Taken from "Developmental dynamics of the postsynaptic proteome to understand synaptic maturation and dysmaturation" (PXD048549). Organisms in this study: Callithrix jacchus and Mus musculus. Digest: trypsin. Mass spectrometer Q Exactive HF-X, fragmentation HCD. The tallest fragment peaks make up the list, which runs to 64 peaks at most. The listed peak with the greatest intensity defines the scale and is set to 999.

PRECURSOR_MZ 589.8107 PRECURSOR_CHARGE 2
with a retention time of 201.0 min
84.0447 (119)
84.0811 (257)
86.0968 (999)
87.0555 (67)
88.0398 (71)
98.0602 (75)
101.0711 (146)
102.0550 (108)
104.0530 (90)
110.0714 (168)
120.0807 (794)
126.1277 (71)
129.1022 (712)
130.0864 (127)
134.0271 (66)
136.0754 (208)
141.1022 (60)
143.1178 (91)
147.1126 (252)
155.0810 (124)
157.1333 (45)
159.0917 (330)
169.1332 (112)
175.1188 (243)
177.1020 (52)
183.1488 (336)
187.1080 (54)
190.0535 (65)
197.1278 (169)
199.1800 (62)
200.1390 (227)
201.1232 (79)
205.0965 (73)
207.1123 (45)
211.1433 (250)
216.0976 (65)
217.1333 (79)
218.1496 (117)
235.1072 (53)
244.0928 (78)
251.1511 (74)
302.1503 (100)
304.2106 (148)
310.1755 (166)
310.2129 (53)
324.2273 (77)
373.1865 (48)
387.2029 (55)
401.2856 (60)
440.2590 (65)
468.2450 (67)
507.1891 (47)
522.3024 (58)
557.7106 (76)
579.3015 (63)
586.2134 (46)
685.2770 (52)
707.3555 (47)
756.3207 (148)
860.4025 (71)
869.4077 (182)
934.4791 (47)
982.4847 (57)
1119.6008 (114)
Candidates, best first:
#1 VPLLAVC(+58.01)DYK (prob. 50%)
#2 VPLIAVC(+58.01)DYK (prob. 50%)
These differ only by I and L, which have the same mass.
Annotated peaks under the best match: immonium K-NH3 = 84.0811 | immonium L/I = 86.0968 | immonium D = 88.0398 | y1-H2O = 129.1022 | y1-NH3 = 130.0864 | immonium Y = 136.0754 | y1 = 147.1126 | a2 = 169.1332 | b2 = 197.1278 | y2 = 310.1755 | b3 = 310.2129 | int(PLL) = 324.2273 | y4 = 586.2134 | y5 = 685.2770 | y6 = 756.3207 | y7 = 869.4077 | y8 = 982.4847